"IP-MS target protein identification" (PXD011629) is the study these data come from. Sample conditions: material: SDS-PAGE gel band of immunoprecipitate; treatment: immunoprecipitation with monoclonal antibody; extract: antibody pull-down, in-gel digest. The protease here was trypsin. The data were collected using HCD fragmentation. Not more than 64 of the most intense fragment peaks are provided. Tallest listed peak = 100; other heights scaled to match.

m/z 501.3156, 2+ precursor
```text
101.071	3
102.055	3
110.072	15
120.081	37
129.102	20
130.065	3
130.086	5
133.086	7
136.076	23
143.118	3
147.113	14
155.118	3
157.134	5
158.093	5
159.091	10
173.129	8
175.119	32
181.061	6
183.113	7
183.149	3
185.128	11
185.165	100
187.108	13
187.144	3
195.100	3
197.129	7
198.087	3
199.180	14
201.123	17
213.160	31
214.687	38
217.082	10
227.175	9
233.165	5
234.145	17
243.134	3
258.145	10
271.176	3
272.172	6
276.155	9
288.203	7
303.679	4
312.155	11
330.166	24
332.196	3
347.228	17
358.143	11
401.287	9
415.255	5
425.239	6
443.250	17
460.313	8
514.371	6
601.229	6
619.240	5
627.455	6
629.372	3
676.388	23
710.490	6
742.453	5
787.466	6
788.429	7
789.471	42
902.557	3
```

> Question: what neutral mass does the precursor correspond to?
Using (m/z − 1.00728) × 2, the mass is 1000.617 Da.

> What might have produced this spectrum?
VILSELLSK - 0.99

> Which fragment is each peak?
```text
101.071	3 [?]
102.055	3 [Imm-E]
110.072	15 [?]
120.081	37 [?]
129.102	20 [y1-H2O]
130.065	3 [?]
130.086	5 [y1-NH3]
133.086	7 [?]
136.076	23 [?]
143.118	3 [?]
147.113	14 [y1]
155.118	3 [?]
157.134	5 [?]
158.093	5 [?]
159.091	10 [?]
173.129	8 [?]
175.119	32 [?]
181.061	6 [?]
183.113	7 [?]
183.149	3 [?]
185.128	11 [?]
185.165	100 [a2]
187.108	13 [?]
187.144	3 [?]
195.100	3 [?]
197.129	7 [?]
198.087	3 [?]
199.180	14 [?]
201.123	17 [?]
213.160	31 [b2]
214.687	38 [?]
217.082	10 [?]
227.175	9 [?]
233.165	5 [?]
234.145	17 [y2]
243.134	3 [?]
258.145	10 [?]
271.176	3 [?]
272.172	6 [?]
276.155	9 [?]
288.203	7 [?]
303.679	4 [?]
312.155	11 [int. LSE-H2O]
330.166	24 [int. LSE]
332.196	3 [?]
347.228	17 [y3]
358.143	11 [?]
401.287	9 [?]
415.255	5 [?]
425.239	6 [?]
443.250	17 [int. ILSE]
460.313	8 [y4]
514.371	6 [?]
601.229	6 [?]
619.240	5 [?]
627.455	6 [?]
629.372	3 [?]
676.388	23 [y6]
710.490	6 [?]
742.453	5 [?]
787.466	6 [?]
788.429	7 [?]
789.471	42 [y7]
902.557	3 [y8]
```

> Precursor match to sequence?
Theoretical m/z 501.3157; mass error -0.2 ppm.

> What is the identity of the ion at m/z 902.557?
The signal at m/z 902.557 corresponds to y8, namely the last 8 residues (ILSELLSK), charge 1+.

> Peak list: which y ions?
y1, y2, y3, y4, y6, y7 and y8.

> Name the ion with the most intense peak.
The signal at m/z 185.165 corresponds to a2, namely the first 2 residues (VI), charge 1+, minus CO.